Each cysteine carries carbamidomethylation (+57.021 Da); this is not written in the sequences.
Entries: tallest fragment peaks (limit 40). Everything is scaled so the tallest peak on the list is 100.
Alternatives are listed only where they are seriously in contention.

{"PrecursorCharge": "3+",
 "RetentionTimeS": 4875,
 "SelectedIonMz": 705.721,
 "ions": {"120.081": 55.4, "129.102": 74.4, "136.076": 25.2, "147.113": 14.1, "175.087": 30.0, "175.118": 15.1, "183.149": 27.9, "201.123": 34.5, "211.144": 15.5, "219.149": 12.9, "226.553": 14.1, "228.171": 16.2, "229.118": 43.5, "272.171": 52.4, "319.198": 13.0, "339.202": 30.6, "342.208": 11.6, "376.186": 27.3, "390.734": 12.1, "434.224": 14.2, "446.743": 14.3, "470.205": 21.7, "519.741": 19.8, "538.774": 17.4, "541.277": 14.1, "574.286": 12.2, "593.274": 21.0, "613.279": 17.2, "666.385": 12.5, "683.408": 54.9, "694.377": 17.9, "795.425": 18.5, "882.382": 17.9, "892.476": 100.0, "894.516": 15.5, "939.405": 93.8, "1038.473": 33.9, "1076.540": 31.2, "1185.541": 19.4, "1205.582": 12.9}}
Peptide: VKIDVQPLQW(+15.99)PTFLDATK (75%)
Observed mass: 2114.141 Da
What each peak is: imm F (120.081), y1-H2O (129.102), y1 (147.113), b2-NH3 (211.144), b2 (228.171), y3 (319.198), QPL internal (339.202), b6++ (342.208), FLD internal (376.186), b7++ (390.734), y4 (434.224), y8++ (446.743), y9-H2O++ (538.774), PLQW(+15.99) internal (541.277), PTFLD internal (574.286), b6-NH3 (666.385), b6 (683.408), y6 (694.377), y7 (795.425), y8 (892.476), y9-H2O (1076.540), y10-NH3 (1205.582)

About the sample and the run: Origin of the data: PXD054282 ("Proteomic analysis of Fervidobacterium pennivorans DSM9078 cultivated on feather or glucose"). The sample under study is from Fervidobacterium pennivorans DSM 9078. Sample details: strain: DSM 9078; genome: CP003260. The digestion used trypsin. Instrument = Orbitrap Exploris 480.